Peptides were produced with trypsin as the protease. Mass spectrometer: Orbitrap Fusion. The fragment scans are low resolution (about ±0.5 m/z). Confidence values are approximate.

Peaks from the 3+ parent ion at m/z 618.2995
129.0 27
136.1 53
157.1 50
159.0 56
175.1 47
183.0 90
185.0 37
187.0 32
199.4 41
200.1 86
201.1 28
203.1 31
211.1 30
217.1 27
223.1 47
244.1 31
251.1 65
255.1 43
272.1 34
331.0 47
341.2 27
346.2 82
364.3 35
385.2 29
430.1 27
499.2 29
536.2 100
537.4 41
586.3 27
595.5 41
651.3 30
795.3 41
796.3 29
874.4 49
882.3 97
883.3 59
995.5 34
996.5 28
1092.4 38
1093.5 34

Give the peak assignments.
136.1 (imm Y), 157.1 (y1-H2O), 175.1 (y1), 183.0 (b2-NH3), 200.1 (b2), 272.1 (y2), 331.0 (b3), 430.1 (b4), 536.2 (y4), 537.4 (y4 isotope), 586.3 (y11-H2O++), 595.5 (y11++), 651.3 (y5), 795.3 (y7), 882.3 (y8), 883.3 (y8 isotope), 995.5 (y9), 1092.4 (y10), 1093.5 (y10 isotope)

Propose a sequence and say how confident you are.
AQMVFSPPLSGSDTYPR, probability 99%

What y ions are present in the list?
y1, y2, y4, y5, y7, y8, y9, y10 and y11.

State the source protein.
Serine/threonine-protein kinase PAK 5 (Pak5, D4A280), residues 336 to 352.